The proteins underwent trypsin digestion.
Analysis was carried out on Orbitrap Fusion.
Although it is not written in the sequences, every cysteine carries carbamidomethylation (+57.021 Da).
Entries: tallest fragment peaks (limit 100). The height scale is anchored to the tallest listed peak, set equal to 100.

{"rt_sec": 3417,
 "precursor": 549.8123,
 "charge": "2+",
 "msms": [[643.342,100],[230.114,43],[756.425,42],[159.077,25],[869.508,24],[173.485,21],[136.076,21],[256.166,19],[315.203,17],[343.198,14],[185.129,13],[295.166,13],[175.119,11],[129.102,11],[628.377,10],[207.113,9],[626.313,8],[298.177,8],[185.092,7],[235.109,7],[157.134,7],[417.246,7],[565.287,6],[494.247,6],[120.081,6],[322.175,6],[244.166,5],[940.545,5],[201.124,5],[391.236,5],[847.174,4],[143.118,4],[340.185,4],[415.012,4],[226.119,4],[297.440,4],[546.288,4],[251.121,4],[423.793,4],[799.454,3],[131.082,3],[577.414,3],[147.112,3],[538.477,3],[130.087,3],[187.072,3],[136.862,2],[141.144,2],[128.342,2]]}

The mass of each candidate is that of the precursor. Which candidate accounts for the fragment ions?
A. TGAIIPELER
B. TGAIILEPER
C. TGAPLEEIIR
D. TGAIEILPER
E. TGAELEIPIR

A, which is TGAIIPELER. How many b and y ions does each candidate match? 11 for A, 9 for B, 5 for C, 7 for D and 5 for E.

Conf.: confident
Labelled peaks: 175.119 (y1); 417.246 (y3); 546.288 (y4); 643.342 (y5); 322.175 (y5^2+); 756.425 (y6); 869.508 (y7); 940.545 (y8); 159.077 (b2); 230.114 (b3); 343.198 (b4); 626.313 (y5-17); 131.082 (a2); 315.203 (a4); 157.134 (int(AI-28)); 185.129 (int(AI)); 340.185 (int(IPE))